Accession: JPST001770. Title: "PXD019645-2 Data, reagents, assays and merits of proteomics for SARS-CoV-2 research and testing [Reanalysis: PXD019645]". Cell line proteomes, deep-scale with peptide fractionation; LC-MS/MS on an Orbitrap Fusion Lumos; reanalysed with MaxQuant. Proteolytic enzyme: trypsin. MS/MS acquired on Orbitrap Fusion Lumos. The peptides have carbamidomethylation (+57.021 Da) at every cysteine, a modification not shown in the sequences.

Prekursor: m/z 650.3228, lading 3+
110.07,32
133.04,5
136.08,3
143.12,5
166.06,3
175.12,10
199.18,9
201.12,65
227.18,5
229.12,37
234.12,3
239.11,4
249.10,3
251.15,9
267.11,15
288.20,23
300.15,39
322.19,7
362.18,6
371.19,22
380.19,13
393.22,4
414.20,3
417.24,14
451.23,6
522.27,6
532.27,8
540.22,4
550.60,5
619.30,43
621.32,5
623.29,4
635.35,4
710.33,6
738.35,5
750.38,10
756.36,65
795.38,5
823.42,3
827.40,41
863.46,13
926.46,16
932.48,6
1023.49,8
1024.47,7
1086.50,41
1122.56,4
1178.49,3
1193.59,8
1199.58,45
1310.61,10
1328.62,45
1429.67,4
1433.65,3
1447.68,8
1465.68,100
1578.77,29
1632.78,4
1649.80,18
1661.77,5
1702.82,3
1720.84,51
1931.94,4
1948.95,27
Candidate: DLAALHEICVAHSDELR [99%]
PTMs: only the fixed ones
Chemical formula: C82H133N25O28S
Calculated mass: 1947.9473 Da
Matched intensity: 91%
Cleavages seen: 15 of 16
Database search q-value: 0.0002
Order not shown by the fragments: D1-L2
Annotated peaks:
  110.07 immonium H
  133.04 immonium C(cam)
  175.12 y(1)
  201.12 a(2)
  229.12 b(2)
  239.11 HE-CO internal
  249.10 HE-H2O internal
  251.15 LH internal
  267.11 HE internal
  288.20 y(2)
  300.15 b(3)
  322.19 ALH internal
  362.18 LHE-H2O internal
  371.19 b(4)
  380.19 LHE internal
  393.22 AALH internal
  414.20 y(7)(2+)
  417.24 y(3)
  451.23 ALHE internal
  532.27 y(4)
  540.22 HEIC internal
  550.60 y(14)(3+)
  619.30 y(5)
  738.35 y(6)-H2O
  750.38 b(7)
  756.36 y(6)
  827.40 y(7)
  863.46 b(8)
  926.46 y(8)
  1023.49 b(9)
  1086.50 y(9)
  1122.56 b(10)
  1193.59 b(11)
  1199.58 y(10)
  1310.61 y(11)-H2O
  1328.62 y(11)
  1447.68 y(12)-H2O
  1465.68 y(12)
  1578.77 y(13)
  1632.78 y(14)-NH3
  1649.80 y(14)
  1661.77 b(15)
  1702.82 y(15)-H2O
  1720.84 y(15)
  1948.95 prec